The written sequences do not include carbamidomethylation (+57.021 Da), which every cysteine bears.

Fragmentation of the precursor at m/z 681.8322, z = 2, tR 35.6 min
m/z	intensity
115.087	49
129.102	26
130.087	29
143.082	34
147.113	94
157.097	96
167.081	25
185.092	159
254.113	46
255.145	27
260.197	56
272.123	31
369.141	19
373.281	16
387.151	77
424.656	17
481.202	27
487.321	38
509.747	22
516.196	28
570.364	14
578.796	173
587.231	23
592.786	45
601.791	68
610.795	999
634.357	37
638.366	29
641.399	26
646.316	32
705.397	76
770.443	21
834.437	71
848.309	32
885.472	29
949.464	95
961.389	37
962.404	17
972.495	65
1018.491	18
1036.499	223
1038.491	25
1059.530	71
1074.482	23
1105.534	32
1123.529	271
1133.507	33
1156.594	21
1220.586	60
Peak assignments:
| m/z | ion |
|---|---|
| 147.113 | y1 |
| 260.197 | y2 |
| 373.281 | y3 |
| 487.321 | y4 |
| 634.357 | y5 |
| 705.397 | y6 |
| 834.437 | y7 |
| 949.464 | y8 |
| 1036.499 | y9 |
| 1123.529 | y10 |
| 1220.586 | y11 |
| 610.795 | y11^2+ |
| 646.316 | y12^2+ |
| 143.082 | b2 |
| 129.102 | y1-18 |
| 130.087 | y1-17 |
| 570.364 | y5-64 |
| 641.399 | y6-64 |
| 770.443 | y7-64 |
| 885.472 | y8-64 |
| 972.495 | y9-64 |
| 1018.491 | y9-18 |
| 509.747 | y9-18^2+ |
| 1059.530 | y10-64 |
| 578.796 | y11-64^2+ |
| 601.791 | y11-18^2+ |
| 115.087 | a2 |
| 157.097 | internal-PS-28 |
| 167.081 | internal-PS-18 |
| 185.092 | internal-PS |
| 254.113 | internal-PSS-18 |
| 272.123 | internal-PSS |
| 387.151 | internal-PSSD |
| 516.196 | internal-PSSDE |
| 587.231 | internal-PSSDEA |
ID: AAPSSDEAM[Oxidation]NLIK (confidence 0.99)
PTMs: oxidation on M9
Explained intensity: 89%
From protein: PR domain zinc finger protein 1 (PRDM1, O75626)
Location: 539-551
Organism: Homo sapiens
Stretches of unproven order: none

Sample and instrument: Sample source (organism): Homo sapiens. Ion dissociation was performed by HCD.